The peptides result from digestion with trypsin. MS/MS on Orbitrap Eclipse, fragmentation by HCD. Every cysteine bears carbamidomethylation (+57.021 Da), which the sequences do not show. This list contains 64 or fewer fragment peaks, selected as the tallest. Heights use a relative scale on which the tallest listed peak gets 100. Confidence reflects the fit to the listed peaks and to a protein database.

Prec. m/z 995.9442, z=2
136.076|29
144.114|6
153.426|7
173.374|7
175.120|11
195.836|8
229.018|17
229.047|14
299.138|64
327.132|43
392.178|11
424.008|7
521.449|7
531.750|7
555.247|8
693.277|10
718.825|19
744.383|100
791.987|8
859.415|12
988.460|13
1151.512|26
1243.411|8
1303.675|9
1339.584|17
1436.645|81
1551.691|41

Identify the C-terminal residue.
Arginine, i.e. R.

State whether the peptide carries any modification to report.
None to report.

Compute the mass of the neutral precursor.
By the relation M = (m/z − 1.00728) × 2, M is 1989.874 Da.

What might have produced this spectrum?
YYIDPSTYEDPCQAIR, near certain

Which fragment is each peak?
136.076 (immonium Y), 175.120 (y1+), 299.138 (a2+), 327.132 (b2+), 555.247 (b4+), 693.277 (internal PSTYED), 718.825 (y12++), 744.383 (y6+), 859.415 (y7+), 988.460 (y8+), 1151.512 (y9+), 1339.584 (y11+), 1436.645 (y12+), 1551.691 (y13+)

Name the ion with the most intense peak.
Identity of m/z 744.383: y6+ - the last 6 residues (PCQAIR), charge 1+.

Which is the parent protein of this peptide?
Ephrin type-B receptor 6 (EPHB6, O15197), residues 644 to 659.

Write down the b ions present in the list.
b2 and b4.